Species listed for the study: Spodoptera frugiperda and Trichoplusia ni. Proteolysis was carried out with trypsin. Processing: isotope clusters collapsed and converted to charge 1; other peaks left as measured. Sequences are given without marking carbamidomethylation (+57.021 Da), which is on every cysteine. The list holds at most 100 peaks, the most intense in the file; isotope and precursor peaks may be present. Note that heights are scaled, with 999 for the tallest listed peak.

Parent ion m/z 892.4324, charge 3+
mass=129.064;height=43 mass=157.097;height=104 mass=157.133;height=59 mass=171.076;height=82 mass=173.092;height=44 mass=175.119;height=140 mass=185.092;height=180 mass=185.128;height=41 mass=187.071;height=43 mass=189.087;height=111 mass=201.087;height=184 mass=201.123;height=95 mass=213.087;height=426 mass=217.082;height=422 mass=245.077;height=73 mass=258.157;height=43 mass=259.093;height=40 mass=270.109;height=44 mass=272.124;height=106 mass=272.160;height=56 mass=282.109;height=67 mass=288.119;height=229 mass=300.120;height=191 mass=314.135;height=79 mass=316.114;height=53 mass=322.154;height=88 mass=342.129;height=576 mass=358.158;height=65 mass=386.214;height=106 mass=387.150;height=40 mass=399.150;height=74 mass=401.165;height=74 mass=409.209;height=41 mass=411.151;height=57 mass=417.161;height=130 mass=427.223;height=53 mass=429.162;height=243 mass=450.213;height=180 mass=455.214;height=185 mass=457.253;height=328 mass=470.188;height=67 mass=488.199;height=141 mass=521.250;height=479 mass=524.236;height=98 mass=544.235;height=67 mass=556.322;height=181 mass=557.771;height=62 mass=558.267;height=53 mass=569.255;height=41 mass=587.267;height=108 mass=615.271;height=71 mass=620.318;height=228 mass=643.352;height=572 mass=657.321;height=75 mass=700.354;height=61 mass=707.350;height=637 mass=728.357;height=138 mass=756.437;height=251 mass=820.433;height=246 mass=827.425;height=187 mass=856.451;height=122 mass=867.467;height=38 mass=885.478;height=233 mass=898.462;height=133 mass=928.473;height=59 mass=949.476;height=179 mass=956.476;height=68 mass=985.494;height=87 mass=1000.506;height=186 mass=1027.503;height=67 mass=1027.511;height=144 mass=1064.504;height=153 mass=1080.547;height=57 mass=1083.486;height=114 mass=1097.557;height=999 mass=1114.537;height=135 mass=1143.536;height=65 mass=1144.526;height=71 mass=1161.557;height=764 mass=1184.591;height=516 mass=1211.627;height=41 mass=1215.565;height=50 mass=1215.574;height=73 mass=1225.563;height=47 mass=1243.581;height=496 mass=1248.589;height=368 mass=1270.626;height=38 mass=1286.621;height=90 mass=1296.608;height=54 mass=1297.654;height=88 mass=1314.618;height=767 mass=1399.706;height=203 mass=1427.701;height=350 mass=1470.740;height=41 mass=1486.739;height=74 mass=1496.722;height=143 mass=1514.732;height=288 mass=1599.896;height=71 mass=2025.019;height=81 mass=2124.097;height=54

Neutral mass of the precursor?
Using (m/z − 1.00728) × 3, the mass is 2674.275 Da.

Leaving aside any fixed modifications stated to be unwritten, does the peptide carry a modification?
Yes, modified as follows: oxidation on M23.

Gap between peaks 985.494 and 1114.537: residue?
Gap: 129.043 | Match: glutamate (E) | Residue mass: 129.043

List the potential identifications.
TDAEAVLREEEAISPDELSVAQM(ox)R (99%)

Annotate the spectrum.
157.097: int(SP-CO)
157.133: int(AI-CO)
173.092: int(AE-CO)
175.119: y1
185.092: int(SP)
185.128: int(AI)
187.071: int(DA)
189.087: a2
201.087: int(AE)
201.123: int(IS)
213.087: int(PD)
217.082: b2
245.077: int(DE)
258.157: y2-CH4SO
259.093: int(EE)
270.109: b3-H2O
272.124: int(AEA)
272.160: int(AIS)
282.109: int(SPD-H2O)
288.119: b3
300.120: int(SPD)
316.114: int(DAE)
322.154: y2
342.129: int(PDE)
358.158: int(DEL)
386.214: y3-CH4SO
387.150: int(DAEA)
399.150: b4-H2O
417.161: b4
429.162: int(SPDE)
450.213: y3
455.214: int(PDEL)
457.253: y4-CH4SO
470.188: b5-H2O
488.199: b5
521.250: y4
544.235: int(REEE)
556.322: y5-CH4SO
557.771: b10++
558.267: b10++ M+1
569.255: b6-H2O
587.267: b6
620.318: y5
643.352: y6-CH4SO
700.354: b7
707.350: y6
756.437: y7-CH4SO
820.433: y7
856.451: b8
885.478: y8-CH4SO
949.476: y8
985.494: b9
1000.506: y9-CH4SO
1064.504: y9
1097.557: y10-CH4SO
1114.537: b10
1143.536: y10-H2O
1144.526: y10-NH3
1161.557: y10
1184.591: y11-CH4SO
1225.563: b11-H2O
1243.581: b11
1248.589: y11
1286.621: a12
1296.608: b12-H2O
1314.618: b12
1399.706: a13
1427.701: b13
1486.739: a14
1496.722: b14-H2O
1514.732: b14
2025.019: y18-CH4SO
2124.097: y19-CH4SO

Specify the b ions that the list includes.
b2, b3, b4, b5, b6, b7, b8, b9, b10, b11, b12, b13 and b14.

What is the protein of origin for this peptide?
Endoplasmin (LOC118262141, A0A9R0EES5, Spodoptera frugiperda), residues 47 to 70 (shared; other genes: 3).

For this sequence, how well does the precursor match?
Error in ppm: -0.1 (calculated m/z 892.4325).

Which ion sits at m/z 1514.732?
For m/z 1514.732, the assignment is b14: the first 14 residues (TDAEAVLREEEAIS), charge 1+.